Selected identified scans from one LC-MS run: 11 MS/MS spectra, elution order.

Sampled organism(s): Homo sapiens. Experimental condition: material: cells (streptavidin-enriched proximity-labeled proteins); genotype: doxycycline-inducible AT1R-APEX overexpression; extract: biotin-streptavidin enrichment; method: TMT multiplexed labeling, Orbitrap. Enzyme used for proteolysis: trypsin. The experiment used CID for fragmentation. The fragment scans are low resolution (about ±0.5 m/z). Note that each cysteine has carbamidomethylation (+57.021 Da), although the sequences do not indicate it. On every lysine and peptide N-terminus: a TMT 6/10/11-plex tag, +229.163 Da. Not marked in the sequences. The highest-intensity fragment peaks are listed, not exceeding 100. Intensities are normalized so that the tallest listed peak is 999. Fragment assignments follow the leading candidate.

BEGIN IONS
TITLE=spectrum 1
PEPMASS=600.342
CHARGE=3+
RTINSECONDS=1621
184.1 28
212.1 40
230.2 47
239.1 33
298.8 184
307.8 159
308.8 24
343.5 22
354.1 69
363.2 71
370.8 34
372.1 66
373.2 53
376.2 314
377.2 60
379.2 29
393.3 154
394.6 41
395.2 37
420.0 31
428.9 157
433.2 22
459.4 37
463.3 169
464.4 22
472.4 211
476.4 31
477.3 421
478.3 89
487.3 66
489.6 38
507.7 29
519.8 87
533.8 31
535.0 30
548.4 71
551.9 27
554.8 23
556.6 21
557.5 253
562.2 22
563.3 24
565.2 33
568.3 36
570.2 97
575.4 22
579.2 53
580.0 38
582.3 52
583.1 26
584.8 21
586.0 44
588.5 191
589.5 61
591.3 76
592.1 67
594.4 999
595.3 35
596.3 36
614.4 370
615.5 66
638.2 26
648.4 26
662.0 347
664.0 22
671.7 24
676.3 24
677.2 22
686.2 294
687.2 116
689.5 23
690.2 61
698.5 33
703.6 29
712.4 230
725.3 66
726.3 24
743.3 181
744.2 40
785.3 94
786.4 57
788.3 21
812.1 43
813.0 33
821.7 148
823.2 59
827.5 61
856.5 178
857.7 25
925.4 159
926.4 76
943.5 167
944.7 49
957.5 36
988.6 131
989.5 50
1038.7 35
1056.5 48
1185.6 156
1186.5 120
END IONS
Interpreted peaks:
m/z 594.4: p-H2O^3+
m/z 477.3: y2
m/z 614.4: y3
m/z 662.0: b10^2+
m/z 376.2: y1
m/z 686.2: b4
m/z 557.5: y8^2+
m/z 712.4: b11^2+
m/z 472.4: y6^2+ or b7^2+
m/z 743.3: y4
m/z 856.5: y5
m/z 463.3: b7-H2O^2+ or y6-H2O^2+
m/z 943.5: y6 or b7
m/z 307.8: y3^2+
m/z 428.9: b6^2+ or y5^2+
m/z 1185.6: b9
m/z 393.3: b5^2+
m/z 1186.5: b9 isotope
m/z 687.2: b4 isotope
m/z 785.3: b5
m/z 478.3: y2 isotope
m/z 519.8: b8-H2O^2+
m/z 615.5: y3 isotope
m/z 377.2: y1 isotope
m/z 786.4: b5 isotope
m/z 744.2: y4 isotope
m/z 857.7: y5 isotope
Top candidate: NLNDVASLEHTK
Assignment confidence: 99%
PTMs: only the fixed ones
Elemental formula: C72[13C]8H133N19[15N]2O25
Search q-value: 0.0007
Organism: Homo sapiens

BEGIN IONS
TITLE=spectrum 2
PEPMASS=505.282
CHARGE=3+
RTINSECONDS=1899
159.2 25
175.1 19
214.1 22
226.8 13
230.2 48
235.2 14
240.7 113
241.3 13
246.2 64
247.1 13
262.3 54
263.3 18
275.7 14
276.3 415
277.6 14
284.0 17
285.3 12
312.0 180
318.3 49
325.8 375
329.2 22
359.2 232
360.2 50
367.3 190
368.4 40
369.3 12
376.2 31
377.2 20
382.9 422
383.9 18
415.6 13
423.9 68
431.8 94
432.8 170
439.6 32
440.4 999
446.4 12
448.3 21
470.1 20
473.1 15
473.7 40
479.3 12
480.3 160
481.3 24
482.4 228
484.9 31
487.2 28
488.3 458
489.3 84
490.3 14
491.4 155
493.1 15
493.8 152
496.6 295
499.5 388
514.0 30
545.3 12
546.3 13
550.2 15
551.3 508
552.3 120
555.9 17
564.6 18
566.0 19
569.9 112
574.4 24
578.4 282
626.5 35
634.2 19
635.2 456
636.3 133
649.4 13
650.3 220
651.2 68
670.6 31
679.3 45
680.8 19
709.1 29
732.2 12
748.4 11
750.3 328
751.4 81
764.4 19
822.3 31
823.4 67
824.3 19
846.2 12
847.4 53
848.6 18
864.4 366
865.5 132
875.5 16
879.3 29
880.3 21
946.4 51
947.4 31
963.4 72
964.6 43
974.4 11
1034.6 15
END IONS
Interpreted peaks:
m/z 440.4: b6^2+
m/z 551.3: b3
m/z 488.3: y4
m/z 635.2: y5 or b9^2+
m/z 382.9: b5^2+
m/z 276.3: b3^2+
m/z 499.5: p-H2O^3+
m/z 325.8: b4^2+
m/z 864.4: y7
m/z 750.3: y6
m/z 578.4: b8^2+
m/z 359.2: y3
m/z 482.4: y8^2+
m/z 650.3: b4
m/z 367.3: b1
m/z 432.8: y7^2+
m/z 480.3: b2
m/z 865.5: y7 isotope
m/z 552.3: b3 isotope
m/z 240.7: b2^2+
m/z 489.3: y4 isotope
m/z 751.4: y6 isotope
m/z 963.4: y8
m/z 651.2: b4 isotope
m/z 246.2: y2
m/z 847.4: y7-NH3
m/z 360.2: y3 isotope
m/z 318.3: y5^2+
m/z 964.6: y8 isotope
m/z 368.4: b1 isotope
m/z 670.6: b10^2+
m/z 514.0: b7^2+
m/z 879.3: b6
m/z 481.3: b2 isotope
m/z 574.4: y10^2+
m/z 880.3: b6 isotope
Top candidate: HLAVNDFELAR
Assignment confidence: 99%
PTMs: only the fixed ones
Elemental formula: C65[13C]4H109N18[15N]O19
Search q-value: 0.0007
Organism: Homo sapiens

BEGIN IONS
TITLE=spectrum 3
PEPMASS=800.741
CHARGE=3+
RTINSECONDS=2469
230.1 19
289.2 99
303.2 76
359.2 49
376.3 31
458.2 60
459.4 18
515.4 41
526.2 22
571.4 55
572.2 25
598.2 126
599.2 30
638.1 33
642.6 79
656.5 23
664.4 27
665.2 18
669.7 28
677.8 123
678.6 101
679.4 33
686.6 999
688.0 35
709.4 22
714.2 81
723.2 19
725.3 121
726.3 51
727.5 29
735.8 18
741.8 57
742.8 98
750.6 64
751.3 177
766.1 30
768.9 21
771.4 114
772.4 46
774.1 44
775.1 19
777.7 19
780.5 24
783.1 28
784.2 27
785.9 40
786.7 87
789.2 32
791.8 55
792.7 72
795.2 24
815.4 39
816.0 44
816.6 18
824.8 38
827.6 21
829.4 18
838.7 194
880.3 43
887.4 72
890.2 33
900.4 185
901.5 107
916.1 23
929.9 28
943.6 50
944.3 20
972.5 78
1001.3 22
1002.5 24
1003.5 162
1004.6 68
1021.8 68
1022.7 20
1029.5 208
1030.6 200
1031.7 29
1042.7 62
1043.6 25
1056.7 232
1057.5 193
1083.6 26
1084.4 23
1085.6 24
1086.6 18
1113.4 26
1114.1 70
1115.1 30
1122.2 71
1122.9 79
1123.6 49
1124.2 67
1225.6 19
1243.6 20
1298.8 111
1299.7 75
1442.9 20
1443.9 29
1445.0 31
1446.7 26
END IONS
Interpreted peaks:
m/z 686.6: y12^2+
m/z 1056.7: b17^2+
m/z 1029.5: b7
m/z 838.7: b13^2+
m/z 900.4: b6
m/z 751.3: y13^2+
m/z 677.8: y12-NH3^2+ or y12-H2O^2+
m/z 725.3: y6
m/z 771.4: b5
m/z 901.5: b6 isotope
m/z 289.2: y2
m/z 458.2: b2
m/z 571.4: b3
m/z 726.3: y6 isotope
m/z 943.6: b15^2+
m/z 359.2: b1
m/z 772.4: b5 isotope
m/z 815.4: y14^2+
m/z 572.2: b3 isotope
m/z 459.4: b2 isotope
Top candidate: EVIAEEEPPTVTEPLPENR and a sodium ion in place of a proton (+21.982 Da), position not fixed by the fragments
Assignment confidence: 90%
Organism: Homo sapiens

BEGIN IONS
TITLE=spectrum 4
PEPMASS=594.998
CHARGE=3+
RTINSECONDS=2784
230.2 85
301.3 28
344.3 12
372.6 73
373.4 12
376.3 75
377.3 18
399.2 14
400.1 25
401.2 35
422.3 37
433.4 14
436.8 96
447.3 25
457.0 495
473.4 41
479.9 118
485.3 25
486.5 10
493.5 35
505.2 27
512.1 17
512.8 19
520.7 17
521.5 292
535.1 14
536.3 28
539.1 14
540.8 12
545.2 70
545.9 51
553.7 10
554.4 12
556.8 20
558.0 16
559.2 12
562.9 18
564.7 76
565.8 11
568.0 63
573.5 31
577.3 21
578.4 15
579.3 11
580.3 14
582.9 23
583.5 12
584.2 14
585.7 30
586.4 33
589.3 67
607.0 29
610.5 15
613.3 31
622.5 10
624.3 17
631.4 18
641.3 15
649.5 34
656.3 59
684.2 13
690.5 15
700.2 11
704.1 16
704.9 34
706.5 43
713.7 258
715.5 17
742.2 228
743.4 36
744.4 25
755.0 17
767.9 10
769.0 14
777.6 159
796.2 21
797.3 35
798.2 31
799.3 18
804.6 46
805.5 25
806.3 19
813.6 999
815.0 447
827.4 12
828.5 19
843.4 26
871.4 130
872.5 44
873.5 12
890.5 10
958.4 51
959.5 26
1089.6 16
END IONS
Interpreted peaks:
m/z 521.5: y6^2+
m/z 742.2: y10^2+
m/z 777.6: y4
m/z 436.8: y5-H2O^2+
m/z 376.3: y1
m/z 568.0: b8^2+
m/z 706.5: y9^2+
m/z 649.5: y3
m/z 536.3: y2
m/z 301.3: b1
m/z 485.3: b3
m/z 447.3: b6^2+
m/z 377.3: y1 isotope
Top candidate: AALQEELQLCK and a sodium ion in place of a proton (+21.982 Da), position not fixed by the fragments
Assignment confidence: 90%
Organism: Homo sapiens

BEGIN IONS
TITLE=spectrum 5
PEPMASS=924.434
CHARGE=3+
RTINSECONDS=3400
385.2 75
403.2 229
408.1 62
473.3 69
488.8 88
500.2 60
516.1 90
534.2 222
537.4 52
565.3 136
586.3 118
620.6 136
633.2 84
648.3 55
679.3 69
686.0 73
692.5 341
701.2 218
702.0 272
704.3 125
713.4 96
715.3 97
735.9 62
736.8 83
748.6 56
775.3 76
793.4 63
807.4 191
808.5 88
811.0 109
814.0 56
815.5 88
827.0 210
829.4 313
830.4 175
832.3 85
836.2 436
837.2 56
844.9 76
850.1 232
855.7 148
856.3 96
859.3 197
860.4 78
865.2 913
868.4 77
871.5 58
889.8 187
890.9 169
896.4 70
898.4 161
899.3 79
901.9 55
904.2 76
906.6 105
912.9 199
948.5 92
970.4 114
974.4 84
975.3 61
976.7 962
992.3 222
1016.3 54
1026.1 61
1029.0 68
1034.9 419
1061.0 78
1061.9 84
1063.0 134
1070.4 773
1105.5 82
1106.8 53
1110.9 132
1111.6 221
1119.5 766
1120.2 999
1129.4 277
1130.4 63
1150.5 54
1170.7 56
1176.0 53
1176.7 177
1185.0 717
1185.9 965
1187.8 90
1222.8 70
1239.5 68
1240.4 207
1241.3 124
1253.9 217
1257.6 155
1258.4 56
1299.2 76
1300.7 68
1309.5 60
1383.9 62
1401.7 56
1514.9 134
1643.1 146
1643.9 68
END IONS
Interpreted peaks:
m/z 976.7: b6
m/z 865.2: b20^3+
m/z 1070.4: b16^2+
m/z 1119.5: b17^2+
m/z 1185.0: b18^2+
m/z 836.2: b19^3+
m/z 1034.9: b15^2+
m/z 692.5: b10-H2O^2+
m/z 829.4: b5
m/z 1129.4: y9
m/z 850.1: y14^2+
m/z 403.2: y3
m/z 992.3: y8
m/z 534.2: y4
m/z 1253.9: b19^2+
m/z 830.4: b5 isotope
m/z 898.4: y15^2+
m/z 1257.6: y10
m/z 565.3: y9^2+
m/z 1514.9: b11
m/z 704.3: y6
m/z 586.3: b3
m/z 970.4: b14^2+
m/z 715.3: b4
m/z 948.5: a6
m/z 516.1: y4-H2O
m/z 832.3: y7
m/z 974.4: y8-H2O
m/z 633.2: y5
m/z 736.8: y12^2+
m/z 1061.0: b16-H2O^2+
m/z 385.2: y3-H2O
m/z 686.0: y11^2+
m/z 473.3: b2
m/z 1239.5: y10-H2O
m/z 1300.7: b9
m/z 1029.0: y17^2+
m/z 793.4: y13^2+
m/z 1130.4: y9 isotope
m/z 975.3: y8-H2O isotope
m/z 1401.7: b10
Top candidate: NELENFPLNTIQHCQAVMHSC
Assignment confidence: 99%
PTMs: only the fixed ones
Elemental formula: C114[13C]4H184N33[15N]O37S3
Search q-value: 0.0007
Organism: Homo sapiens

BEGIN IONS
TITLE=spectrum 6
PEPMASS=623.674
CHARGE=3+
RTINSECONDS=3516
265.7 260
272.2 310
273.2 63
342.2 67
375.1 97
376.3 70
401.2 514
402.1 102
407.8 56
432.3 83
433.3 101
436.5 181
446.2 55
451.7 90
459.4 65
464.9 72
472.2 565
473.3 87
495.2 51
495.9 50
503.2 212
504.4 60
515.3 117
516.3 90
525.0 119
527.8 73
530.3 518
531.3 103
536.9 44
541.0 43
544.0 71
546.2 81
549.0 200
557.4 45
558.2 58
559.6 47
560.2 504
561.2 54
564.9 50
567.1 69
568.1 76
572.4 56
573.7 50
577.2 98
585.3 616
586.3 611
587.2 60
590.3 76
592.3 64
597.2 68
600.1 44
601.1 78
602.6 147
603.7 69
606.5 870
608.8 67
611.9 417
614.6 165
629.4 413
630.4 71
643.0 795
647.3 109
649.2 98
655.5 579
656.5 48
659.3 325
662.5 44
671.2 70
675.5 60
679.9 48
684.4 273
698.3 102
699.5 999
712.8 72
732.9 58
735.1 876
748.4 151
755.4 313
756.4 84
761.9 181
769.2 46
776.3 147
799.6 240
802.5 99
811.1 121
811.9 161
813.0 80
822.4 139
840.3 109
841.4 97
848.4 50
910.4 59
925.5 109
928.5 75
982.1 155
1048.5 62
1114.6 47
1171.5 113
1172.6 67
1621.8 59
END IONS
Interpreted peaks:
m/z 699.5: b11^2+
m/z 735.1: b12^2+
m/z 643.0: b10^2+
m/z 585.3: y5
m/z 472.2: y4
m/z 401.2: y3
m/z 611.9: y11-H2O^2+
m/z 629.4: b4
m/z 755.4: y7
m/z 272.2: y2
m/z 799.6: b13^2+
m/z 549.0: b8-H2O^2+
m/z 1171.5: b9
m/z 402.1: y3 isotope
m/z 698.3: y6
m/z 577.2: b9-H2O^2+
m/z 473.3: y4 isotope
m/z 756.4: y7 isotope
m/z 928.5: b7
m/z 464.9: b7^2+
m/z 630.4: b4 isotope
m/z 1172.6: b9 isotope
m/z 459.4: b2
m/z 572.4: y10^2+
m/z 1114.6: b8
Top candidate: TQGLPDSWGIIAEPR
Assignment confidence: 99%
PTMs: only the fixed ones
Elemental formula: C81[13C]4H134N21[15N]O25
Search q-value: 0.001
Organism: Homo sapiens

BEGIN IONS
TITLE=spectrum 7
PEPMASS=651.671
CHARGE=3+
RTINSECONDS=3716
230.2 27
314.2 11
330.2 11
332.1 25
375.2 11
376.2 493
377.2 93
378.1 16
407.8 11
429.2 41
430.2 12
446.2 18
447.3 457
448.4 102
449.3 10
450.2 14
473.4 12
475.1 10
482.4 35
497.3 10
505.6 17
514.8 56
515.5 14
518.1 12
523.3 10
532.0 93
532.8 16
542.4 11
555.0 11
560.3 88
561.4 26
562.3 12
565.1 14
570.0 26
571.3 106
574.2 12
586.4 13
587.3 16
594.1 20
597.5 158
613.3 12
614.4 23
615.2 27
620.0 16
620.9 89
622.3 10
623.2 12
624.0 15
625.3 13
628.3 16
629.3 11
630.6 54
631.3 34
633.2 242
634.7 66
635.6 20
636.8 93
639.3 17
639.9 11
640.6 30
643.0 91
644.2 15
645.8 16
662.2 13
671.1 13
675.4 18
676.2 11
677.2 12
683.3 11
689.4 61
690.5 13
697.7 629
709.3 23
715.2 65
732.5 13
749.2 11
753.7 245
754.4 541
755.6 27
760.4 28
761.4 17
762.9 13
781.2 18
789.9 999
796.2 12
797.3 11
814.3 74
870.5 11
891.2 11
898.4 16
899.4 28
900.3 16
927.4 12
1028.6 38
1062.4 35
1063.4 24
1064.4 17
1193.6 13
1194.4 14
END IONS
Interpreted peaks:
m/z 789.9: b12^2+
m/z 697.7: b10^2+
m/z 376.2: y1
m/z 447.3: y2
m/z 753.7: b11^2+
m/z 633.2: b9^2+
m/z 597.5: b8^2+
m/z 571.3: b3-H2O
m/z 448.4: y2 isotope
m/z 377.2: y1 isotope
m/z 532.0: b7^2+
m/z 560.3: y3
m/z 689.4: y4
m/z 429.2: y2-H2O
m/z 1062.4: b7
m/z 482.4: b6^2+
m/z 760.4: y5
m/z 561.4: y3 isotope
m/z 1063.4: b7 isotope
m/z 761.4: y5 isotope
m/z 690.5: y4 isotope
m/z 430.2: y2-H2O isotope
Top candidate: CAQMNEVMAELAK
Assignment confidence: 99%
PTMs: only the fixed ones
Elemental formula: C76[13C]8H143N19[15N]2O25S3
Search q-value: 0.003
Organism: Homo sapiens

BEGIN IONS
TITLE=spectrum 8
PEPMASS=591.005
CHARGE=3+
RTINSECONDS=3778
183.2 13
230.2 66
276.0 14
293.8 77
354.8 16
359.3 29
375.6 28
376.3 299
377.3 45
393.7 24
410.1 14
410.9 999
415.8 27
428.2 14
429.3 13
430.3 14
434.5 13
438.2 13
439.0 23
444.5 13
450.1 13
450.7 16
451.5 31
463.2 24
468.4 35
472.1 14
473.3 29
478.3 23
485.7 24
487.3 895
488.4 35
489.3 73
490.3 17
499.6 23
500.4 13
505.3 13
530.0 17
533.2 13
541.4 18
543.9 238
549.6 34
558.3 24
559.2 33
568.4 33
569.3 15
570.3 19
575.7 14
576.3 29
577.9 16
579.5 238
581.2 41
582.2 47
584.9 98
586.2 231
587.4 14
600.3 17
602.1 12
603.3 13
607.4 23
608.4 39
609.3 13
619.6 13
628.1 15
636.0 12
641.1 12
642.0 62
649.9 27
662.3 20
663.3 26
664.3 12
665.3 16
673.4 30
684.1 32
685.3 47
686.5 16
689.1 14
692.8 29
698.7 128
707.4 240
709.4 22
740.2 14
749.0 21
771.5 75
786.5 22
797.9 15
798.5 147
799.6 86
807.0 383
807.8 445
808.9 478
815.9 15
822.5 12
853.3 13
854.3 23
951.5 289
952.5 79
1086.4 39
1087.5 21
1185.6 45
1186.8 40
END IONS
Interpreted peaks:
m/z 487.3: b6^2+
m/z 376.3: y1
m/z 707.4: y10^2+
m/z 543.9: b7^2+
m/z 586.2: b3 or y3
m/z 798.5: y5
m/z 698.7: b10^2+
m/z 799.6: y5 isotope
m/z 489.3: y2
m/z 685.3: y4
m/z 377.3: y1 isotope
m/z 1086.4: b7
m/z 468.4: y6^2+
m/z 673.4: b4
m/z 473.3: b2
m/z 649.9: y9^2+
m/z 558.3: a3
m/z 1087.5: b7 isotope
m/z 490.3: y2 isotope
m/z 686.5: y4 isotope
Top candidate: ENLSYDLVPLK + a sodium ion in place of a proton (+21.982 Da) (site open)
Assignment confidence: 90%
Organism: Homo sapiens

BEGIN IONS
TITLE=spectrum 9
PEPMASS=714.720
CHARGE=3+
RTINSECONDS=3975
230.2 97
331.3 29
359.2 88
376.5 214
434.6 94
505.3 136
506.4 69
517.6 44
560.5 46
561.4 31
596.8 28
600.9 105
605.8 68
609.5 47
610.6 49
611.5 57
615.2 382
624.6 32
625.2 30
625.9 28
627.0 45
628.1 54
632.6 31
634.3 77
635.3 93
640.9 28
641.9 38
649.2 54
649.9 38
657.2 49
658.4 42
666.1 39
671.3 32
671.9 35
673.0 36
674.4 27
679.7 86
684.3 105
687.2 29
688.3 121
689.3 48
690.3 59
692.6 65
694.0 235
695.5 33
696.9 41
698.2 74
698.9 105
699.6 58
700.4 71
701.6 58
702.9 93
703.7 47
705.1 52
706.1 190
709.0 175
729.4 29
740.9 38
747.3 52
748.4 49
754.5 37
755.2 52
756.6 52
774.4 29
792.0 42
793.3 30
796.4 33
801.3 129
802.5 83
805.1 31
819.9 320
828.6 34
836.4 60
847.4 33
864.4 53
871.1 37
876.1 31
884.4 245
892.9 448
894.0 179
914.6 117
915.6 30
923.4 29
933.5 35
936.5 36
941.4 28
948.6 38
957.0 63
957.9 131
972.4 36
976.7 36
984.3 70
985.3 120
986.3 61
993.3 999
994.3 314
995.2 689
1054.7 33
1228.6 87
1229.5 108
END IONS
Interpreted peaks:
m/z 892.9: y15^2+
m/z 615.2: y8^2+
m/z 819.9: b14^2+
m/z 376.5: y1
m/z 709.0: p-H2O^3+
m/z 505.3: y2
m/z 801.3: b7
m/z 688.3: b6
m/z 914.6: b8
m/z 359.2: b1
m/z 1228.6: y8
m/z 802.5: b7 isotope
m/z 756.6: y11^2+
m/z 689.3: b6 isotope
m/z 792.0: y12^2+
m/z 915.6: b8 isotope
m/z 331.3: a1
Top candidate: EGGSAGLIPSQFLEEK plus a sodium ion in place of a proton (+21.982 Da), site not determined
Assignment confidence: 90%
Organism: Homo sapiens

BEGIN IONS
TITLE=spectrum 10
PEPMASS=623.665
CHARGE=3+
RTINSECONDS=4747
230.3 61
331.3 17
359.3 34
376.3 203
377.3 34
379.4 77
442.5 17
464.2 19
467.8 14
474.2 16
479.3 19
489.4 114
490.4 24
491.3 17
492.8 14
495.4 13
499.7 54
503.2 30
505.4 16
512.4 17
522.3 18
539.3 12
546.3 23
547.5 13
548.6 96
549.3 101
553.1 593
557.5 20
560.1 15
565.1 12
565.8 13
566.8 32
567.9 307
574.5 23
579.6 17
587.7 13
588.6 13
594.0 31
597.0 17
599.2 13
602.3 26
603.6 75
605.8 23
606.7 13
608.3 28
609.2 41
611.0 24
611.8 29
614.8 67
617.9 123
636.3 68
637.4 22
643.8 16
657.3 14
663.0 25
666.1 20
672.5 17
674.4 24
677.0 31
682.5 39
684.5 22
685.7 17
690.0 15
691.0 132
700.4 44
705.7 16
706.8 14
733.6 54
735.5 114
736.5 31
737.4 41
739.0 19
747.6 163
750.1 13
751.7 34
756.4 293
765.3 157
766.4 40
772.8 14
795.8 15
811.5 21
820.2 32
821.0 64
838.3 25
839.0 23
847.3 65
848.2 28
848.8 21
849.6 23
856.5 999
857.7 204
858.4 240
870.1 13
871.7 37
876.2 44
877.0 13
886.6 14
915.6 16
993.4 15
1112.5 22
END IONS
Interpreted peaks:
m/z 553.1: y7^2+
m/z 567.9: b7^2+
m/z 756.4: y10^2+
m/z 376.3: y1
m/z 747.6: b10^2+ or y10-NH3^2+
m/z 765.3: b4
m/z 691.0: b9^2+
m/z 489.4: y2
m/z 735.5: y4
m/z 636.3: b3
m/z 766.4: b4 isotope
m/z 377.3: y1 isotope
m/z 736.5: y4 isotope
m/z 674.4: y9^2+
m/z 490.4: y2 isotope
m/z 637.4: b3 isotope
Top candidate: EYNEFAEVFLK + a sodium ion in place of a proton (+21.982 Da) (site open)
Assignment confidence: 90%
Organism: Homo sapiens

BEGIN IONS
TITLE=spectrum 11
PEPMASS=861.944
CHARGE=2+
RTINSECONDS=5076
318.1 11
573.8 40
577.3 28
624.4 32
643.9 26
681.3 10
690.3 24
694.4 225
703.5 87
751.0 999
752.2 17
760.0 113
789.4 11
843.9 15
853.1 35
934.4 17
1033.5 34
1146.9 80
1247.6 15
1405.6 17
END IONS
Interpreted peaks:
m/z 760.0: b12^2+
m/z 853.1: p-H2O^2+
m/z 1033.5: b7
m/z 577.3: y5
m/z 690.3: y6
m/z 934.4: b6
m/z 1405.6: b11
m/z 318.1: y2
m/z 789.4: y7
Top candidate: DMDLTEVITGTLW
Assignment confidence: 90%
PTMs: only the fixed ones
Elemental formula: C74[13C]4H124N15[15N]O25S
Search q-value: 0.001
Organism: Homo sapiens